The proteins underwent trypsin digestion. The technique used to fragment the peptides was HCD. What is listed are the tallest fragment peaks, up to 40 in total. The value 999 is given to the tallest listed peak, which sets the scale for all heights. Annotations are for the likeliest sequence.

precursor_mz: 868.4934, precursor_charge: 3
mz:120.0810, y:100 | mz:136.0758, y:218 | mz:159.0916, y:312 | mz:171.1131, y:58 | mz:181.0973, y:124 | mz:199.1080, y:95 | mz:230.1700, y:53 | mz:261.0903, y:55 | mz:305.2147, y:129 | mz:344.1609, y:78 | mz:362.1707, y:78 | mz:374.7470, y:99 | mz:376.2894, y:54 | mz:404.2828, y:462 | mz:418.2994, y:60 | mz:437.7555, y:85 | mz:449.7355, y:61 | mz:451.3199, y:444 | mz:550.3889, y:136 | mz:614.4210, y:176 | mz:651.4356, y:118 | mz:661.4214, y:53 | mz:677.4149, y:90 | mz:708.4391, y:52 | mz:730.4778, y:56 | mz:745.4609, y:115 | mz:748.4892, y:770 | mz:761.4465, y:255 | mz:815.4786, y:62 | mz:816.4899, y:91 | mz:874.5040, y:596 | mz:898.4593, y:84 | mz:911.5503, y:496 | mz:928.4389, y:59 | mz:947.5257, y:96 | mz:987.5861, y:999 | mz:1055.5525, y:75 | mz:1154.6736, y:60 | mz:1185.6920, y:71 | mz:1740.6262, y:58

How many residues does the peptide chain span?
Peptide length = 18 residues.

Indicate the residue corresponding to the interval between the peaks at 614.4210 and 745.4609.
Difference 131.0399, in line with methionine (M) (residue mass 131.0405).

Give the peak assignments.
136.0758 imm. Y; 171.1131 internal PT-28; 181.0973 internal PT-18; 199.1080 internal PT; 261.0903 internal ME; 305.2147 cleaved tag; 344.1609 internal PTY-18; 362.1707 internal PTY; 374.7470 y4^2+; 376.2894 a1; 404.2828 b1; 451.3199 y1; 550.3889 y2; 614.4210 b3; 651.4356 y3; 730.4778 y4-18; 745.4609 b4; 748.4892 y4; 874.5040 b5; 911.5503 y5; 987.5861 b6; 1154.6736 y8; 1185.6920 b8

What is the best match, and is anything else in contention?
(tmtpro)-VPLMELPTYTGSVYPTVK(tmtpro) (secure)

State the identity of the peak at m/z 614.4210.
The signal at m/z 614.4210 is annotated b3: the first 3 residues (VPL), charge 1+.